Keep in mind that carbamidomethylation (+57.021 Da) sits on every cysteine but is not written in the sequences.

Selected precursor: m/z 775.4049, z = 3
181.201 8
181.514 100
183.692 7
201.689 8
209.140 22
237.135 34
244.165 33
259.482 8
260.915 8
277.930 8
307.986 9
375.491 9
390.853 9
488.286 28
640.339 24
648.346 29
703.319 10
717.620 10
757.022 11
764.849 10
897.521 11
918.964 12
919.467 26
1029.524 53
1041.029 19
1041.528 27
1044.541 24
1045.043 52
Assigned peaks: 244.17 = y2, 488.29 = y4, 1029.52 = y9, 640.34 = y11 2+, 1044.54 = y18 2+, 237.14 = b2, 648.35 = b11 2+, 918.96 = b16 2+, 1041.03 = b18 2+, 209.14 = a2, 919.47 = b16 2+ isotope, 1041.53 = b18 2+ isotope, 1045.04 = y18 2+ isotope
Proposed peptide: HVVSEHLKDLHPDLSEPFPK (0.90)
PTMs: none | Formula: C106H162N28O31 | Error: -1.4 ppm | Share of listed intensity explained: 63% | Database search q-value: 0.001 | Source protein: Radial spike protein 8 (RSP8, Q27YU6) | Organism: Chlamydomonas reinhardtii | Measured neutral mass: 2323.193 Da | Residues whose order the peaks leave open: H1-V2, V3-D9, L10-H11, P12-E16, P17-F18, P19-K20

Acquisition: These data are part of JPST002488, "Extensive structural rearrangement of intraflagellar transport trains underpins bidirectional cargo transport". Source organism: Chlamydomonas reinhardtii. Experimental condition: strain: CC-4422 (dhc1b-3, mt+); genotype: dhc1b-3 temperature-sensitive dynein-2 heavy chain mutant; material: cilia; treatment: 34 °C for 10 hours, in situ DSSO cross-linking; medium: Tris-acetate-phosphate (TAP); extract: DSSO cross-linked peptides, size exclusion chromatography fraction; fraction: SEC A3. enzyme=trypsin. Instrument used: Orbitrap Eclipse.